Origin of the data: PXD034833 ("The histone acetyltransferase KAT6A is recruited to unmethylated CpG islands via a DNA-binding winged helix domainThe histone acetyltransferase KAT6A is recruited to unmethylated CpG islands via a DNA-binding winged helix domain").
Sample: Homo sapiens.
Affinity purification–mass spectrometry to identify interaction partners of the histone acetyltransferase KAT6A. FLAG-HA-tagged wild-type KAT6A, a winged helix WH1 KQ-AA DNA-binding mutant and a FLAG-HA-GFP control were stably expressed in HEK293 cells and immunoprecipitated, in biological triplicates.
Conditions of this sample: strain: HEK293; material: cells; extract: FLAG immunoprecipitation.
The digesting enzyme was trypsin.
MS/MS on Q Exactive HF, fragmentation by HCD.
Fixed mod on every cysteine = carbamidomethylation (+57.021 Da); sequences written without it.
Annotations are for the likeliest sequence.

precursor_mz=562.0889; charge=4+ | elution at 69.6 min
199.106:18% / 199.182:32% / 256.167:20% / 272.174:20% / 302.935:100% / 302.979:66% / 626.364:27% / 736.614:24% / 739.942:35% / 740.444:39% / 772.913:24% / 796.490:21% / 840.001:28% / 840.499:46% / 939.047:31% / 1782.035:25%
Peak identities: y5(2+) at 272.174, y13(2+) at 739.942, y14(2+) at 796.490, y15(2+) at 840.001, y17(2+) at 939.047, y17(3+) at 626.364, b3 at 256.167, b17-H2O at 1782.035, y13(2+)+i at 740.444, y15(2+)+i at 840.499
Call: AAILPTSIFLTNKKGFPVLSK
Estimated confidence: highly likely, 90%
Calculated monoisotopic mass: 2244.3246 Da
Mass error: +0.9 ppm
Backbone bonds with an ion: 6 of 20
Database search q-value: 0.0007
Protein: Protein arginine N-methyltransferase 5 (PRMT5, O14744)
Residues: 228-248
Species: Homo sapiens
Order not fixed by the main ion series: A1-I3, P5-T6, F9-F16, P17-K21